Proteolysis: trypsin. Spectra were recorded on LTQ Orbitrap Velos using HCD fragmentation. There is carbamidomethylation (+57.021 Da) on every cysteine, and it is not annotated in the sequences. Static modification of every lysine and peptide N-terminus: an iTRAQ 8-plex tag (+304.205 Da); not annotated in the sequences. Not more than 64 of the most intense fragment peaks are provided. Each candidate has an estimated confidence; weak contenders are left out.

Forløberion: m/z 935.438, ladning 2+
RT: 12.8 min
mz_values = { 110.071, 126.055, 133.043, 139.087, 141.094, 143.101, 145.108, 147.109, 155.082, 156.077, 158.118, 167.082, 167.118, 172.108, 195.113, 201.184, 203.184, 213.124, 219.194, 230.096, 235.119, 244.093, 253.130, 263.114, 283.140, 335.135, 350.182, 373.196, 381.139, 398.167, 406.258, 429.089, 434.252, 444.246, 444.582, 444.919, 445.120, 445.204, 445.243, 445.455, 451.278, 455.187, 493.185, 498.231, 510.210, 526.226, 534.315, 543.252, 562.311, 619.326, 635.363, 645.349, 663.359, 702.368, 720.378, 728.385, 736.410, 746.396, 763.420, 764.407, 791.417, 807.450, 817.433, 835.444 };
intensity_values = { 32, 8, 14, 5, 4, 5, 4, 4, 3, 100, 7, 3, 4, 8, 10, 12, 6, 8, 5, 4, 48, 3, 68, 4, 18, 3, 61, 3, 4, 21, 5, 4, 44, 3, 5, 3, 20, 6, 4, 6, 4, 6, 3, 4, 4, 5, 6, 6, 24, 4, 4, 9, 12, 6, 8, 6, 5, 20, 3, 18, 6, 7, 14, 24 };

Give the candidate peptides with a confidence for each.
* EQTTAPGQDGACPPH | 99%

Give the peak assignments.
156.077  y1
253.130  y2
350.182  y3
235.119  y2-H2O
434.252  b1
110.071  imm. H
562.311  b2
835.444  b5
398.167  internal PGQD
746.396  b4-H2O
283.140  internal PGQ
764.407  b4
133.043  imm. C(cam)
817.433  b5-H2O
663.359  b3
195.113  internal PP
645.349  b3-H2O
807.450  a5
455.187  internal PGQDG
534.315  a2
406.258  a1
736.410  a4
526.226  internal PGQDGA
510.210  y4
167.118  internal PP-CO
635.363  a3
244.093  internal QD
155.082  internal PG

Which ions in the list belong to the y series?
y1, y2, y3 and y4.

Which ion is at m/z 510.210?
m/z 510.210: y4, the last 4 residues (CPPH), charge 1+.

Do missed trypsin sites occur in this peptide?
No missed cleavages.